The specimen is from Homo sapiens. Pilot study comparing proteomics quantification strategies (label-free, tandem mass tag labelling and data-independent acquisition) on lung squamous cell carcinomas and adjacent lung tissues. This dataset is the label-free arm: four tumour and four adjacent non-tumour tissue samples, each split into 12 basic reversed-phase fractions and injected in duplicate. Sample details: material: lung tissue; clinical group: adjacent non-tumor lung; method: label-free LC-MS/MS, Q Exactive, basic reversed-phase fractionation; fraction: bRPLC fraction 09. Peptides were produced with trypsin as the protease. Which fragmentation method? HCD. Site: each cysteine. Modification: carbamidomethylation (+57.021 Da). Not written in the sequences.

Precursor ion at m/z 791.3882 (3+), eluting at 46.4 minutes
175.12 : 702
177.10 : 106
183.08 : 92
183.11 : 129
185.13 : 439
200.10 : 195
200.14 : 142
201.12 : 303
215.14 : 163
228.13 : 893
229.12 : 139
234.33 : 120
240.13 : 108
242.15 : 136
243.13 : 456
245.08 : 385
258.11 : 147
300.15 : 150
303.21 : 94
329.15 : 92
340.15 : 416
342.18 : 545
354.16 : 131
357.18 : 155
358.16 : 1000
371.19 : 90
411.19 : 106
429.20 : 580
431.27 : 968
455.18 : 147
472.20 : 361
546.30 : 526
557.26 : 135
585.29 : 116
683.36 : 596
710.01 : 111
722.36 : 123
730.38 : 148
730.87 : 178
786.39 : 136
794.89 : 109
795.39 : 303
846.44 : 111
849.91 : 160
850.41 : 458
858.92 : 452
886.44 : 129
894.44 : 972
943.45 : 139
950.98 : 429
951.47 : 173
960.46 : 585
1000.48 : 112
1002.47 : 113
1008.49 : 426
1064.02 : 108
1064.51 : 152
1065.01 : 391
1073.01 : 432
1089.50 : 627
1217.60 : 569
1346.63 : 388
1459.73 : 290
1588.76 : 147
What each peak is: 175.12 -> y1, 185.13 -> internal-LA, 200.10 -> internal-AQ, 200.14 -> a2, 201.12 -> internal-DL-CO, 215.14 -> internal-LE-CO, 228.13 -> b2, 229.12 -> internal-DL, 243.13 -> internal-LE, 245.08 -> internal-ED, 258.11 -> internal-QE, 300.15 -> internal-DLA, 303.21 -> y2, 329.15 -> internal-AQE, 340.15 -> internal-LED-H2O, 342.18 -> y5++, 357.18 -> b3, 358.16 -> internal-LED, 371.19 -> internal-QEL, 429.20 -> internal-EDLA, 431.27 -> y3, 472.20 -> b4, 546.30 -> y4, 585.29 -> b5, 683.36 -> y5, 730.38 -> y11++, 786.39 -> y12-NH3++, 794.89 -> y12++, 846.44 -> y6, 849.91 -> y13-H2O++, 850.41 -> y13-NH3++, 858.92 -> y13++, 894.44 -> y14++, 943.45 -> y7-NH3, 950.98 -> y15++, 960.46 -> y7, 1008.49 -> y16++, 1064.02 -> y17-H2O++, 1064.51 -> y17-NH3++, 1073.01 -> y17++, 1089.50 -> y8, 1217.60 -> y9, 1346.63 -> y10, 1459.73 -> y11, 1588.76 -> y12
Proposed peptide: [+43.0058]-ALEDLAQELEKENYHDQKR (confidence 99%)
Modified residues: carbamylation on the N-terminus; Formula: C100H158N30O37; Monoisotopic mass: 2371.1404 Da; Precursor error: +1.0 ppm; Intensity explained: 85%; Order taken from the database: A1-L2